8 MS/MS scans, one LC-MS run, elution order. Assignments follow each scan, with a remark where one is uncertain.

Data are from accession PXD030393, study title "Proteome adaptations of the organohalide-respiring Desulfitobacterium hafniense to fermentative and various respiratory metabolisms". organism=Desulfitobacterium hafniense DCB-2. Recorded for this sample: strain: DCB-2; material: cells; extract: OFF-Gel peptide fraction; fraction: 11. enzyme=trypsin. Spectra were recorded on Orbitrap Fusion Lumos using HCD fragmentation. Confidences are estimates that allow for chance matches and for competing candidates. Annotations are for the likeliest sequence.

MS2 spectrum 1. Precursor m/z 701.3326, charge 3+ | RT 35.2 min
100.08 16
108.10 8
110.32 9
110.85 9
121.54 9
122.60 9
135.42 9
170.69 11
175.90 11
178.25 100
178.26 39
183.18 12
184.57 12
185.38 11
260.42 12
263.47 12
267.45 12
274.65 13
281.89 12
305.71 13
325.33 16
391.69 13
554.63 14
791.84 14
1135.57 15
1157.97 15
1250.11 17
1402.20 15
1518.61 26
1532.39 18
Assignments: no assignments
Likeliest peptide: no peptide assigned
Neutral mass: 2100.976 Da

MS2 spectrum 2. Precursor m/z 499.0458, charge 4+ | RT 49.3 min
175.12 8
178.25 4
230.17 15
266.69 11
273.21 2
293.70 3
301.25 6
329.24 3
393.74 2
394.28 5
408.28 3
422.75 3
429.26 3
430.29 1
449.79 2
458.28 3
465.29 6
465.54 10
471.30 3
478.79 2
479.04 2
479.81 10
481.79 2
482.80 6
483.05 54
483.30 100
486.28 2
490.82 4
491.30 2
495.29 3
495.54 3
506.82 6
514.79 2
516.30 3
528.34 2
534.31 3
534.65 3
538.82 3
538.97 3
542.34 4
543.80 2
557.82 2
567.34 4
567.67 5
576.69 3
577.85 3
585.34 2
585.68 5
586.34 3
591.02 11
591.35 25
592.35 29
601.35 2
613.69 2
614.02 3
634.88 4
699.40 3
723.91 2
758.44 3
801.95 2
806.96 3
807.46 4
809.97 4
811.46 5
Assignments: 175.12 is y1; 266.69 is y2(2+); 516.30 is y7(2+); 329.24 is b1; 458.28 is b2; 408.28 is b3(2+); 481.79 is b4(2+); 538.82 is b5(2+); 758.44 is y4-NH3; 301.25 is a1; 430.29 is a2; 483.05 is prec-CH4SO(4+); 230.17 is whole tag; 483.30 is prec-CH4SO(4+) 13C
Likeliest peptide: [TMT6plex]-VEK[TMT6plex]M[Oxidation]NAANEK[TMT6plex]R
Chance of being right: 85%
Other candidates: nothing close
Molecular formula: C76[13C]12H152N21[15N]3O25S
Neutral mass: 1992.154 Da

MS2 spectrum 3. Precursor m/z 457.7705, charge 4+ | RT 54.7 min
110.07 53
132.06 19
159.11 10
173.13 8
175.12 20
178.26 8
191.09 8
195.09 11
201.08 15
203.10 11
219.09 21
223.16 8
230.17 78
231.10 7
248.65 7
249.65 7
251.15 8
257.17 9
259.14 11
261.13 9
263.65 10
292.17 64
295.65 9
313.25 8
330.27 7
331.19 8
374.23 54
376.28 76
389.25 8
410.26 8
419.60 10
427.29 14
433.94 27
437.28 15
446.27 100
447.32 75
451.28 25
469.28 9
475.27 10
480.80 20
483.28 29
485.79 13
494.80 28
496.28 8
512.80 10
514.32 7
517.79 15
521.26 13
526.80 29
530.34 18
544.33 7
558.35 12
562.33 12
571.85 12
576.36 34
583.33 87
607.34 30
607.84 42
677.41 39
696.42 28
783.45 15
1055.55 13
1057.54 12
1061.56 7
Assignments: 376.28 is y1; 447.32 is y2; 576.36 is y3; 677.41 is y4; 374.23 is b2; 521.26 is b3; 483.28 is b5(2+); 526.80 is b6(2+); 558.35 is y3-H2O; 517.79 is b6-H2O(2+); 230.17 is whole tag
Likeliest peptide: [TMT6plex]-SGM[Oxidation]SK[TMT6plex]SVTEAK[TMT6plex]
Chance of being right: 98%
Other candidates: nothing close
Molecular formula: C69[13C]12H141N16[15N]3O25S
Neutral mass: 1827.053 Da

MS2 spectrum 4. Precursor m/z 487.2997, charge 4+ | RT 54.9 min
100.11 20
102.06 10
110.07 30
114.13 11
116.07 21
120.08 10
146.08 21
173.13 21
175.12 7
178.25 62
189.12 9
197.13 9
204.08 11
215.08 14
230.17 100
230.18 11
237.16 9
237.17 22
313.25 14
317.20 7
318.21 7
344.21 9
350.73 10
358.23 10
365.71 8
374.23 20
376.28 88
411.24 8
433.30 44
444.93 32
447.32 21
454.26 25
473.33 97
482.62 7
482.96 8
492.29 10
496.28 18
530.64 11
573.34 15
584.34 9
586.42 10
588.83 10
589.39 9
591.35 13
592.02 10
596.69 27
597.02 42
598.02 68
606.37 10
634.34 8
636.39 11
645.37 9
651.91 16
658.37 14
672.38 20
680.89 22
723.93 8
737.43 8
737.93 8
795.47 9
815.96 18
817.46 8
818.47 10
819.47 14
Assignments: 376.28 is y1; 473.33 is y2; 237.17 is y2(2+); 586.42 is y3; 358.23 is y4(2+); 317.20 is b1; 237.16 is b2(2+); 365.71 is b4(2+); 411.24 is b7(3+); 680.89 is b8(2+); 454.26 is b8(3+); 737.43 is b9(2+); 584.34 is b3-NH3; 672.38 is b8-NH3(2+); 102.06 is imm E; 230.17 is whole tag; 737.93 is b9(2+) 13C
Likeliest peptide: [TMT6plex]-SRQESK[TMT6plex]GELPK[TMT6plex]
Chance of being right: 85%
Other candidates: nothing close
Molecular formula: C76[13C]12H151N20[15N]3O25
Neutral mass: 1945.170 Da

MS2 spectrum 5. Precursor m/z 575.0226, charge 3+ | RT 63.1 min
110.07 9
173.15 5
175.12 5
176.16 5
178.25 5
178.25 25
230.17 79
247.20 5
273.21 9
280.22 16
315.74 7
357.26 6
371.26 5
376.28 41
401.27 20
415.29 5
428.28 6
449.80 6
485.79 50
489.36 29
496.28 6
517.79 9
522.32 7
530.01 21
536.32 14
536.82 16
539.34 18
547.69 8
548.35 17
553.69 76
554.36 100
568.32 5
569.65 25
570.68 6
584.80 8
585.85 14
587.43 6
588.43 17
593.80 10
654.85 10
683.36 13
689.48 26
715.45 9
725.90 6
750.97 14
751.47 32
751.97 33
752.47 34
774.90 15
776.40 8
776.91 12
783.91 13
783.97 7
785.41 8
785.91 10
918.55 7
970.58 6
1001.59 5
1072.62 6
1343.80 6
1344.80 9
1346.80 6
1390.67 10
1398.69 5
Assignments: 376.28 is y1; 489.36 is y2; 588.43 is y3; 689.48 is y4; 918.55 is y6; 587.43 is b1; 517.79 is b5(2+); 568.32 is b6(2+); 1001.59 is y7-CH4SO; 1072.62 is y8-CH4SO; 970.58 is b5-CH4SO; 553.69 is prec-CH4SO(3+); 230.17 is whole tag
Likeliest peptide: [TMT6plex]-K[TMT6plex]AM[Oxidation]NDTVLK[TMT6plex]
Chance of being right: 90%
Other candidates: nothing close
Molecular formula: C67[13C]12H138N15[15N]3O21S
Neutral mass: 1722.046 Da

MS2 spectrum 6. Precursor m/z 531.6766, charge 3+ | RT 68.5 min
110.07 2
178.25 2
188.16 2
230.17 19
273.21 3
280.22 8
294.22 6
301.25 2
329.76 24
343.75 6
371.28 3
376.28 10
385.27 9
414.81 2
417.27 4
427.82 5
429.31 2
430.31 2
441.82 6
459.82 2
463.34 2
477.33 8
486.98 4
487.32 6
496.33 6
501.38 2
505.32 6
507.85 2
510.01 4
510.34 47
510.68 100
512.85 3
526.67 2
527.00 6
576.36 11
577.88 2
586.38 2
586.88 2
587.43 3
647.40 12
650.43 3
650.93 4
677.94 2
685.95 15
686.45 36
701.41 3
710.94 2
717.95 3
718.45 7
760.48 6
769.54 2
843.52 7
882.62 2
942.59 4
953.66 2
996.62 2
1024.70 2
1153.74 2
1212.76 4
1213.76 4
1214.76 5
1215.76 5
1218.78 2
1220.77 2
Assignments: 376.28 is y1; 505.32 is y2; 576.36 is y3; 647.40 is y4; 760.48 is y5; 587.43 is b1; 294.22 is b1(2+); 343.75 is b2(2+); 417.27 is b3(2+); 843.52 is y6-CH4SO; 942.59 is y7-CH4SO; 769.54 is b3-CH4SO; 882.62 is b4-CH4SO; 953.66 is b5-CH4SO; 1024.70 is b6-CH4SO; 1153.74 is b7-CH4SO; 510.34 is prec-CH4SO(3+); 230.17 is whole tag
Likeliest peptide: [TMT6plex]-K[TMT6plex]VM[Oxidation]LAAEK[TMT6plex]
Chance of being right: 90%
Other candidates: nothing close
Molecular formula: C63[13C]12H132N13[15N]3O18S
Neutral mass: 1592.008 Da

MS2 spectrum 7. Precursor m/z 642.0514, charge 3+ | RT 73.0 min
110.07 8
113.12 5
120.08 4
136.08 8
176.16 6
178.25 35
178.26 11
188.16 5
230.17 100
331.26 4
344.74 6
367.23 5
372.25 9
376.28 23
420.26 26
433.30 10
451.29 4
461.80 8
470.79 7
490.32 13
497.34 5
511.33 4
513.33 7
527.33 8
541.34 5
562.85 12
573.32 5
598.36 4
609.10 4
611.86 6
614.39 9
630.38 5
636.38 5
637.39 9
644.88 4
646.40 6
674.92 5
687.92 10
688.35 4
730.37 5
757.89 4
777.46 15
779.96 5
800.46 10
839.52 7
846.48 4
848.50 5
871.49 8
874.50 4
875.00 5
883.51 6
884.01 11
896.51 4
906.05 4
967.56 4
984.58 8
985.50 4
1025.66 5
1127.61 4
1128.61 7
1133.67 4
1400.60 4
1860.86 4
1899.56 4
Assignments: 376.28 is y1; 490.32 is y2; 637.39 is y3; 800.46 is y4; 871.49 is y5; 984.58 is y6; 367.23 is b1; 839.52 is b3; 420.26 is b3(2+); 470.79 is b4(2+); 527.33 is b5(2+); 562.85 is b6(2+); 967.56 is y6-NH3; 636.38 is prec-NH3(3+); 110.07 is imm H; 120.08 is imm F; 136.08 is imm Y; 230.17 is whole tag
Likeliest peptide: [TMT6plex]-HK[TMT6plex]DTLAYFNK[TMT6plex]
Chance of being right: 99%
Other candidates: nothing close
Molecular formula: C81[13C]12H145N18[15N]3O22
Neutral mass: 1923.132 Da

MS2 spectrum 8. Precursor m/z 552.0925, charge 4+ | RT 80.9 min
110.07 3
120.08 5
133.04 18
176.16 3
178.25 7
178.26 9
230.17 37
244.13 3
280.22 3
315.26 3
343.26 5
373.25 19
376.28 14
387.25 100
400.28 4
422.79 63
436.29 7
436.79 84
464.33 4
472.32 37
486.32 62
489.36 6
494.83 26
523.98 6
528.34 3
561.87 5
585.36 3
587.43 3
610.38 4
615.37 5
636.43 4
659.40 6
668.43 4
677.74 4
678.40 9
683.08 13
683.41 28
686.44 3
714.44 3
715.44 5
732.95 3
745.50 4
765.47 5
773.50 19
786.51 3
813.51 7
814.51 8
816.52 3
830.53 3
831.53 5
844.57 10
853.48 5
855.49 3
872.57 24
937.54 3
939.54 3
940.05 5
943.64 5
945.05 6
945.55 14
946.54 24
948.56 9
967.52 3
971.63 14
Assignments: 376.28 is y1; 489.36 is y2; 636.43 is y3; 765.47 is y4; 561.87 is y5(2+); 668.43 is y7(2+); 732.95 is y8(2+); 343.26 is b1; 400.28 is b2; 528.34 is b3; 585.36 is b4; 523.98 is b10(3+); 853.48 is b6-NH3; 967.52 is b7-NH3; 315.26 is a1; 120.08 is imm F; 230.17 is whole tag
Likeliest peptide: [TMT6plex]-LGQGRENVK[TMT6plex]EFLK[TMT6plex]
Chance of being right: 90%
Other candidates: nothing close
Molecular formula: C91[13C]12H172N23[15N]3O26
Neutral mass: 2204.341 Da